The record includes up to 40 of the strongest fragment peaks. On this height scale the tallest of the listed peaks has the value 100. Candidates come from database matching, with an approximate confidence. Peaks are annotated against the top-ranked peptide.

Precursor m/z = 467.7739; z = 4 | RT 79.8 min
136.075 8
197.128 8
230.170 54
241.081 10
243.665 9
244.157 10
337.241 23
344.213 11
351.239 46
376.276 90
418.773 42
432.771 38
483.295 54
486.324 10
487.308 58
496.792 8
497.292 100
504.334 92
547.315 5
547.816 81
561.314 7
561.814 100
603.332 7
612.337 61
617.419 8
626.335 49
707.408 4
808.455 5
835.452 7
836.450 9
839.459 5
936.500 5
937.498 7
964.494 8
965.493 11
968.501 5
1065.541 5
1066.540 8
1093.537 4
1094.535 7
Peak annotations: y1+ +K[TMT6plex] (376.276) | y2+ +Q (504.334) | y3+ +I (617.419) | b1+ +[TMT6plex]-N (344.213) | b2++ +K[TMT6plex] (351.239) | b3++ +Y (432.771) | b4++ +E (497.292) | b5++ +E (561.814) | b6++ +E (626.335) | y2-H2O+ (486.324) | y2-NH3+ (487.308) | y2-NH3++ (244.157) | immonium Y (136.075) | whole tag (230.170)
Best candidate: [TMT6plex]-NK[TMT6plex]YEEEIQK[TMT6plex]
Certainty: high
Mods: a TMT 6/10/11-plex tag on the N-terminus, a TMT 6/10/11-plex tag on K2 and a TMT 6/10/11-plex tag on K9 | Molecular formula: C75[13C]12H141N16[15N]3O25 | Monoisotopic mass: 1867.0660 Da | Explained intensity: 63% | Measured neutral mass: 1867.066 Da | Order not fixed by the main ion series: none

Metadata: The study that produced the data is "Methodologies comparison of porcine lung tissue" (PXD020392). Sample from Sus scrofa domesticus. Recorded for this sample: material: lung tissue; tmt mix: control and hydrogen sulfide inhalation lung samples; fraction: fraction 4. Digestion protease: trypsin. Instrument: Orbitrap Fusion Lumos (fragmentation by HCD).